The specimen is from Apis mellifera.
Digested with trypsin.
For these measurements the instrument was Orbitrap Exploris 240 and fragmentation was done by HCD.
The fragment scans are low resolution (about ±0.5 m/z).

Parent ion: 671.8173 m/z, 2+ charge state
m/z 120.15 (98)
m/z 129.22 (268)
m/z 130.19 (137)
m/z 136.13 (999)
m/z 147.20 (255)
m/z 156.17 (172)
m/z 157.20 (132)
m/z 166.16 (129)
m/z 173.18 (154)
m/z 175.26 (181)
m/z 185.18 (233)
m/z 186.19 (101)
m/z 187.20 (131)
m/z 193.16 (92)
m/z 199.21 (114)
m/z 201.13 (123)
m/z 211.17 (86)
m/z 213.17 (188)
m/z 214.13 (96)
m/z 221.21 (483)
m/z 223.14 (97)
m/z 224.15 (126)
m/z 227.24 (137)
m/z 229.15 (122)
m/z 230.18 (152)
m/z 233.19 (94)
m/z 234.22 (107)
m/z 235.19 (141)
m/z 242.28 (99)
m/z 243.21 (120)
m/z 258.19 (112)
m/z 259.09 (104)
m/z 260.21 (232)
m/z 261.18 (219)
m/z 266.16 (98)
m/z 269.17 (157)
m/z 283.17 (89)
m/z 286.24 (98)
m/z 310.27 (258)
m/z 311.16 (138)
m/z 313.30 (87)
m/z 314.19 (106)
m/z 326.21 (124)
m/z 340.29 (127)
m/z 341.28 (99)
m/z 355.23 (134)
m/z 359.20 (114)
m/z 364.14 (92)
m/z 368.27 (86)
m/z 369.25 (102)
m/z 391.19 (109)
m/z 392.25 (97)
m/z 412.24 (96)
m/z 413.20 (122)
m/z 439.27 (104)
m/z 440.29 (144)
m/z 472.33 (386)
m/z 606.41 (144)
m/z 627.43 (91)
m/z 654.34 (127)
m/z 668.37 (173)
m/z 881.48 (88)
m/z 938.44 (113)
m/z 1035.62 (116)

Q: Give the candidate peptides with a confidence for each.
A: {"YGSPGNVTQEYK": "99%"}

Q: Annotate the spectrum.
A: 147.20 is y1, 310.27 is y2, 439.27 is y3, 668.37 is y5, 881.48 is y7, 938.44 is y8, 1035.62 is y9, 221.21 is b2, 129.22 is y1-18, 193.16 is a2